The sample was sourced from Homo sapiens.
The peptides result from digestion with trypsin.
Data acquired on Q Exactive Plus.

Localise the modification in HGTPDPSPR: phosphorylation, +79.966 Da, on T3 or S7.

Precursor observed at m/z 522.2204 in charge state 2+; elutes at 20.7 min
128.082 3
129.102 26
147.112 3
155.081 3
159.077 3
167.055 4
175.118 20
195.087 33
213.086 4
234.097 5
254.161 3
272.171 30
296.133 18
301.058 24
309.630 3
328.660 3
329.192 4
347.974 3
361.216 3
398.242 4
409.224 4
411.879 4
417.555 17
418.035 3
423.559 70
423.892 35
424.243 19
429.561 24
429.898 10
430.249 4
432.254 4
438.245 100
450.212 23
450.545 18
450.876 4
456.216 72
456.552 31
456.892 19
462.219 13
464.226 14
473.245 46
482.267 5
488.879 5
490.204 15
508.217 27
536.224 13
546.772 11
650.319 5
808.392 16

The modification is on S7: HGTPDPS(+79.97)PR. S7, not T3, is consistent with b3 at 296.133, b5 at 508.217 and y4 at 536.224.

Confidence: confident
Explained peaks: y4-98 = 438.245 | b2 = 195.087 | y2 = 272.171 | b5 = 508.217 | y1 = 175.118 | b3 = 296.133 | y8-98 = 808.392 | b5-18 = 490.204 | y4 = 536.224 | y6-98 = 650.319 | y2-18 = 254.161